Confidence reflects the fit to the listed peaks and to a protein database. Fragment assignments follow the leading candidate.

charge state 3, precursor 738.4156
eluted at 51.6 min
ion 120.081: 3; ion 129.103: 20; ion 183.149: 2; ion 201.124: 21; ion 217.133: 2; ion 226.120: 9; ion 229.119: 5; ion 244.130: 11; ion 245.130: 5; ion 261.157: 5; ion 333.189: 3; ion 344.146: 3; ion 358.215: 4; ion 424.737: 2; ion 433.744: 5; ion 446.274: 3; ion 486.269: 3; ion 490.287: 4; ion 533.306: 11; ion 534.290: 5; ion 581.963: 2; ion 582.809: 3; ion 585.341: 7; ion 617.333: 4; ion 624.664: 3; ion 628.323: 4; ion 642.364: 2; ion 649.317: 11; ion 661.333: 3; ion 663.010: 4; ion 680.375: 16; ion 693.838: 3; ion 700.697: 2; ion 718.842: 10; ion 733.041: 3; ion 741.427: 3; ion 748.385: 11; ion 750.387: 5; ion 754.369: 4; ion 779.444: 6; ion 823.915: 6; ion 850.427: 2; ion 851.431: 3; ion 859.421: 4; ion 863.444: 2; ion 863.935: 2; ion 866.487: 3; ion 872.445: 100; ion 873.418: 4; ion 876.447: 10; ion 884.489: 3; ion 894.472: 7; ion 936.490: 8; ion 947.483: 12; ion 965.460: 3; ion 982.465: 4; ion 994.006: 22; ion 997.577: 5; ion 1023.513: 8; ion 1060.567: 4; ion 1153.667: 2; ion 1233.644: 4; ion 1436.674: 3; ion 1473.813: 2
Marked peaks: y3 = 261.157, y6 = 534.290, y7 = 649.317, y8 = 748.385, y9 = 876.447, y10 = 947.483, y11 = 1060.567, b6 = 642.364, b7 = 741.427, b11 = 1153.667, y3-NH3 = 244.130, y9-NH3 = 859.421, a2 = 129.103, PFI internal = 358.215, PFIQV internal = 585.341, imm(F) = 120.081
Proposed peptide: GVPFIQVPTTLLAQVDSSVGGK (confidence 0.90)
Chemical formula: C100H165N25O31
Precursor mass error: +6.6 ppm
Share of listed intensity explained: 25%
Bond coverage: 9 of 21
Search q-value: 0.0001
Order taken from the database: G1-Q6, P8-L11, S17-V19, G20-K22

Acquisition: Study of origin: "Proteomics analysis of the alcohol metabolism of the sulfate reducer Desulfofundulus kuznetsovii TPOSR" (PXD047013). This one is from Desulfofundulus sp. TPOSR. Sample conditions: strain: TPOSR (DSM 110707); genome: GCF_011393055.1; material: cells; treatment: lactate (20 mM) as electron donor; time: mid-exponential phase. Digestion was done with trypsin. Fragmentation by HCD; spectra measured on Orbitrap Exploris 480.